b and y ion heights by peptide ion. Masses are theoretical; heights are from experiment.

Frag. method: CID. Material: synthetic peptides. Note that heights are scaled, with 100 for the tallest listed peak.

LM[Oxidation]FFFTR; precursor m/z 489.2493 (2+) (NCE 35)
175.1190 / 2 [y1]
261.1267 / 21 [b2]
276.1666 / 4 [y2]
359.1896 / 2 [y5(2+)]
408.1952 / 9 [b3]
423.2350 / 10 [y3]
432.7073 / 11 [y6(2+)]
555.2635 / 3 [b4]
570.3035 / 19 [y4]
702.3320 / 2 [b5]
717.3719 / 100 [y5]
803.3796 / 1 [b6]
864.4073 / 4 [y6]

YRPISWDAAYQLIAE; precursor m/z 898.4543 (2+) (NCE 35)
320.1717 / 6 [b2]
332.1816 / 2 [y3]
417.2245 / 1 [b3]
445.2657 / 2 [y4]
495.2456 / 1 [b8(2+)]
530.3085 / 6 [b4]
530.7642 / 6 [b9(2+)]
573.3243 / 4 [y5]
612.2958 / 2 [b10(2+)]
617.3406 / 3 [b5]
676.3251 / 9 [b11(2+)]
732.8671 / 69 [b12(2+)]
736.3876 / 4 [y6]
789.4092 / 100 [b13(2+)]
803.4199 / 6 [b6]
807.4247 / 2 [y7]
816.9227 / 2 [y14(2+)]
824.9277 / 31 [b14(2+)]
878.4618 / 2 [y8]
918.4468 / 8 [b7]
989.4839 / 8 [b8]
993.4888 / 1 [y9]
1060.5210 / 15 [b9]
1179.5681 / 1 [y10]
1223.5844 / 14 [b10]
1266.6001 / 2 [y11]
1351.6429 / 12 [b11]
1379.6842 / 1 [y12]
1464.7271 / 12 [b12]
1476.7369 / 6 [y13]
1577.8110 / 4 [b13]
1632.8380 / 1 [y14]
1648.8481 / 1 [b14]

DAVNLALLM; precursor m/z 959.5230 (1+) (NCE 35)
400.1827 / 1 [b4]
513.2667 / 3 [b5]
560.3477 / 1 [y5]
584.3038 / 10 [b6]
674.3906 / 2 [y6]
697.3879 / 42 [b7]
773.4590 / 1 [y7]
810.4720 / 100 [b8]

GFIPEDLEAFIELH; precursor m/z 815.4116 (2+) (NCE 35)
269.1608 / 14 [y2]
318.1812 / 100 [b3]
398.2034 / 11 [y3]
415.2340 / 2 [b4]
486.2635 / 2 [y8(2+)]
511.2875 / 2 [y4]
543.7769 / 5 [y9(2+)]
544.2766 / 3 [b5]
608.2982 / 2 [y10(2+)]
656.8246 / 54 [y11(2+)]
658.3559 / 8 [y5]
659.3035 / 4 [b6]
713.3666 / 8 [y12(2+)]
729.3930 / 4 [y6]
772.3876 / 15 [b7]
786.9009 / 9 [y13(2+)]
858.4356 / 17 [y7]
901.4302 / 3 [b8]
971.5197 / 1 [y8]
972.4673 / 5 [b9]
1086.5466 / 29 [y9]
1119.5356 / 3 [b10]
1215.5892 / 2 [y10]
1232.6198 / 19 [b11]
1312.6420 / 23 [y11]
1361.6624 / 7 [b12]
1425.7261 / 1 [y12]
1474.7465 / 10 [b13]

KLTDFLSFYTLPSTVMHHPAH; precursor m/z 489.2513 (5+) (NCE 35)
154.4134 / 1 [y4(3+)]
156.0768 / 4 [y1]
172.1206 / 1 [b3(2+)]
200.0997 / 1 [y5(3+)]
227.1139 / 1 [y2]
231.1164 / 2 [y4(2+)]
242.1863 / 1 [b2]
303.1683 / 3 [b5(2+)]
310.4852 / 1 [y8(3+)]
324.1666 / 4 [y3]
339.4959 / 1 [y9(3+)]
343.2340 / 2 [b3]
359.7103 / 32 [b6(2+)]
365.1661 / 2 [y6(2+)]
403.2263 / 28 [b7(2+)]
409.5415 / 3 [y11(3+)]
414.7003 / 3 [y7(2+)]
458.2609 / 11 [b4]
461.2256 / 9 [y4]
465.2242 / 8 [y8(2+)]
497.5785 / 32 [y13(3+)]
508.7402 / 10 [y9(2+)]
546.6013 / 25 [y14(3+)]
557.2665 / 62 [y10(2+)]
558.2922 / 74 [b9(2+)]
598.2845 / 2 [y5]
605.3293 / 100 [b5]
608.8160 / 20 [b10(2+)]
613.3066 / 33 [y16(3+)]
613.8086 / 33 [y11(2+)]
661.3412 / 1 [b17(3+)]
662.3295 / 1 [y17(3+)]
664.3324 / 28 [y12(2+)]
665.3581 / 12 [b11(2+)]
700.6718 / 2 [y18(3+)]
707.0275 / 1 [b18(3+)]
718.4134 / 29 [b6]
729.3250 / 1 [y6]
734.3543 / 1 [y19(3+)]
739.3785 / 1 [b19(3+)]
745.8641 / 64 [y13(2+)]
757.4005 / 1 [b13(2+)]
772.0490 / 1 [y20(3+)]
805.4454 / 7 [b7]
819.3983 / 2 [y14(2+)]
828.3934 / 1 [y7]
857.4586 / 1 [b15(2+)]
929.4410 / 1 [y8]
952.5139 / 2 [b8]
991.5082 / 1 [b17(2+)]
1016.4731 / 1 [y9]
1050.5040 / 1 [y18(2+)]
1108.5641 / 1 [b19(2+)]
1115.5771 / 1 [b9]
1216.6249 / 1 [b10]
1329.7089 / 1 [b11]

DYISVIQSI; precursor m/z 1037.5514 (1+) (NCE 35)
347.1925 / 4 [y3]
392.1816 / 7 [b3]
460.2766 / 11 [y4]
479.2137 / 4 [b4]
559.3450 / 6 [y5]
578.2820 / 33 [b5]
646.3770 / 15 [y6]
691.3661 / 70 [b6]
759.4611 / 8 [y7]
819.4247 / 34 [b7]
906.4567 / 100 [b8]
922.5244 / 1 [y8]

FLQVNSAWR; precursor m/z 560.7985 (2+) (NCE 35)
175.1190 / 6 [y1]
260.1373 / 1 [y4(2+)]
261.1598 / 31 [b2]
317.1588 / 1 [y5(2+)]
361.1983 / 30 [y2]
389.2183 / 47 [b3]
430.7223 / 53 [y7(2+)]
432.2354 / 20 [y3]
487.2643 / 8 [y8(2+)]
488.2867 / 28 [b4]
519.2674 / 29 [y4]
602.3297 / 9 [b5]
633.3104 / 80 [y5]
689.3617 / 7 [b6]
732.3787 / 99 [y6]
760.3988 / 9 [b7]
860.4373 / 100 [y7]
946.4781 / 7 [b8]
973.5214 / 2 [y8]

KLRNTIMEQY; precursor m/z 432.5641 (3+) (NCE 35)
182.0812 / 12 [y1]
199.6473 / 1 [b3(2+)]
242.1863 / 1 [b2]
256.6688 / 1 [b4(2+)]
307.1927 / 1 [b5(2+)]
310.1397 / 1 [y2]
363.7347 / 2 [b6(2+)]
398.2874 / 1 [b3]
429.2549 / 1 [b7(2+)]
439.1823 / 1 [y3]
493.7762 / 12 [b8(2+)]
512.3303 / 1 [b4]
527.7529 / 1 [y8(2+)]
557.8055 / 100 [b9(2+)]
570.2228 / 1 [y4]
584.2950 / 1 [y9(2+)]
613.3780 / 1 [b5]
683.3069 / 1 [y5]
726.4621 / 1 [b6]
857.5026 / 1 [b7]

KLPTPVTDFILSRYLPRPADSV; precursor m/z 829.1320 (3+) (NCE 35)
242.1863 / 1 [b2]
269.1734 / 1 [b5(2+)]
320.1452 / 1 [y3]
339.2391 / 1 [b3]
369.2314 / 1 [b7(2+)]
371.1981 / 1 [y7(2+)]
391.1823 / 1 [y4]
440.2867 / 1 [b4]
488.2351 / 1 [y5]
500.2791 / 1 [b9(2+)]
509.2718 / 1 [y9(2+)]
537.3395 / 1 [b5]
556.8212 / 1 [b10(2+)]
587.3224 / 1 [y10(2+)]
613.3632 / 1 [b11(2+)]
630.8384 / 1 [y11(2+)]
636.4079 / 1 [b6]
644.3362 / 1 [y6]
656.8792 / 1 [b12(2+)]
687.3804 / 1 [y12(2+)]
734.9297 / 1 [b13(2+)]
737.4556 / 1 [b7]
741.3890 / 2 [y7]
743.9225 / 1 [y13(2+)]
816.4614 / 1 [b14(2+)]
817.4567 / 2 [y14(2+)]
852.4825 / 1 [b8]
854.4730 / 1 [y8]
873.0034 / 1 [b15(2+)]
874.9702 / 1 [y15(2+)]
921.5298 / 3 [b16(2+)]
925.4940 / 6 [y16(2+)]
975.0282 / 2 [y17(2+)]
999.5510 / 1 [b9]
999.5804 / 1 [b17(2+)]
1017.5364 / 1 [y9]
1023.5546 / 36 [y18(2+)]
1074.0784 / 4 [y19(2+)]
1083.6254 / 1 [b19(2+)]
1112.6350 / 1 [b10]
1122.6047 / 100 [y20(2+)]
1173.6375 / 1 [y10]
1179.1469 / 11 [y21(2+)]
1184.6548 / 1 [b21(2+)]
1225.7191 / 1 [b11]
1260.6696 / 1 [y11]
1312.7511 / 1 [b12]
1373.7535 / 1 [y12]
1468.8522 / 1 [b13]
1486.8376 / 1 [y13]
1633.9060 / 1 [y14]